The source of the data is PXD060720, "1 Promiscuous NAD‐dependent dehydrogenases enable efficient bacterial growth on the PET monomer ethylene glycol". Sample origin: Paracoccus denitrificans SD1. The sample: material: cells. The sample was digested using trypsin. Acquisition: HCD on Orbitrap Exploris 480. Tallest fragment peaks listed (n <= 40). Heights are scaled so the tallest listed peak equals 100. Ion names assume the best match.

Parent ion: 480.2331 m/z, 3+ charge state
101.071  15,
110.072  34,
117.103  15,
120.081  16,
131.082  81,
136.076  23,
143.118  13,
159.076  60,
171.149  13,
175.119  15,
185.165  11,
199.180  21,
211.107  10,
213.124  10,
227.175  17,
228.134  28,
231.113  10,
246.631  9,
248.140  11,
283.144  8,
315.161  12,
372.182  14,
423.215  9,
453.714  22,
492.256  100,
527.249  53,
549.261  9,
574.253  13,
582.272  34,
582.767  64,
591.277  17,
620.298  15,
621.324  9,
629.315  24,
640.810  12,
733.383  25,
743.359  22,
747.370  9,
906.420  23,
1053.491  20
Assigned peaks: 101.07 [immonium Q], 110.07 [immonium H], 120.08 [immonium F], 131.08 [a(2)+], 136.08 [immonium Y], 159.08 [b(2)+], 175.12 [y(1)+], 228.13 [int(VQ)], 246.63 [y(4)++], 315.16 [y(5)++], 372.18 [y(6)++], 453.71 [y(7)++], 492.26 [y(4)+], 527.25 [y(8)++], 582.77 [y(9)-NH3++], 591.28 [y(9)++], 629.32 [y(5)+], 640.81 [y(10)++], 743.36 [y(6)+], 906.42 [y(7)+], 1053.49 [y(8)+]
Possible identities:
#1 SAVQFYNHPYGR (prob. 99%)
Mods: none; Formula: C66H91N19O18; Monoisotopic mass: 1437.6789 Da; Explained intensity: 72%; Cleavages seen: 8 of 11; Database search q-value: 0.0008; From protein: Peptidase M16 domain protein (Pden_2715, A1B5K5); Precursor neutral mass: 1437.677 Da; Residues the ladder does not order: S1-A2, P9-G11